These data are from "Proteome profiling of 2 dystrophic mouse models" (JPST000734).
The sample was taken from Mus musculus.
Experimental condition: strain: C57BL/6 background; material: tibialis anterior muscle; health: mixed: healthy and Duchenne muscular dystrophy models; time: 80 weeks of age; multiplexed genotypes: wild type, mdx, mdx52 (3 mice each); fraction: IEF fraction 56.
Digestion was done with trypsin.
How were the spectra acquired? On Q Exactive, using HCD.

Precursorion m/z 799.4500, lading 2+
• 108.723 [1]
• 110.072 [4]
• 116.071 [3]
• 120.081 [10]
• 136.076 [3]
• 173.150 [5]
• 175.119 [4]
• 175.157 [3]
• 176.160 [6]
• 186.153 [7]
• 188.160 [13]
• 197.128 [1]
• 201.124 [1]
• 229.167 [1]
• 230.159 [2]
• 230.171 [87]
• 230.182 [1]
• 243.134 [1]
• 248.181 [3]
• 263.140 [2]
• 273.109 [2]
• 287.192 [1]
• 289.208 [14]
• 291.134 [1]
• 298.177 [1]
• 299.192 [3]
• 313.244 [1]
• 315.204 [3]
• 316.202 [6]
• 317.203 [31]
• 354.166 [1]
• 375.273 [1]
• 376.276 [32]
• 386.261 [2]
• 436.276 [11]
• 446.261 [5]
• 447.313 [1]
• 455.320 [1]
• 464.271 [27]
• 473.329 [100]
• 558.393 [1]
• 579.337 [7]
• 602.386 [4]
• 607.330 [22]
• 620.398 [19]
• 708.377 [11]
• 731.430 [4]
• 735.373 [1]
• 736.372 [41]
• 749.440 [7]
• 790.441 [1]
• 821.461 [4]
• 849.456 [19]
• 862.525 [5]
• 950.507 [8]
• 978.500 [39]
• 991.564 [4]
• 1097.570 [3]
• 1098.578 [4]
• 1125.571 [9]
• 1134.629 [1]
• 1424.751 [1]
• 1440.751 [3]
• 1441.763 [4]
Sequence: [TMT6plex]-SFE[Methyl]ELEFPK[TMT6plex] (fairly confident, 90%)
Modifications: a TMT 6/10/11-plex tag on the N-terminus, methylation on E3 and a TMT 6/10/11-plex tag on K9
Elemental formula: C70[13C]8H118N12[15N]2O21
Calculated mass: 1596.8805 Da
Intensity explained: 86%
Species: Mus musculus
Neutral mass: 1596.885 Da
Order taken from the database: none
Annotation: y1+ = 376.28, y2+ = 473.33, y3+ = 620.40, y4+ = 749.44, y5+ = 862.53, y6+ = 991.56, y7+ = 1134.63, b1+ = 317.20, b2+ = 464.27, b3+ = 607.33, b4+ = 736.37, b5+ = 849.46, b6+ = 978.50, b7+ = 1125.57, y2-H2O+ = 455.32, y3-H2O+ = 602.39, y4-H2O+ = 731.43, b2-H2O+ = 446.26, a1+ = 289.21, a2+ = 436.28, a3+ = 579.34, a4+ = 708.38, a5+ = 821.46, a6+ = 950.51, a7+ = 1097.57, precursor-H2O++ = 790.44, internal EL = 243.13, internal FE[Methyl]-CO = 263.14, internal E[Methyl]E = 273.11, internal FE[Methyl] = 291.13, immonium F = 120.08, cleaved tag = 230.17, a7+ 13C = 1098.58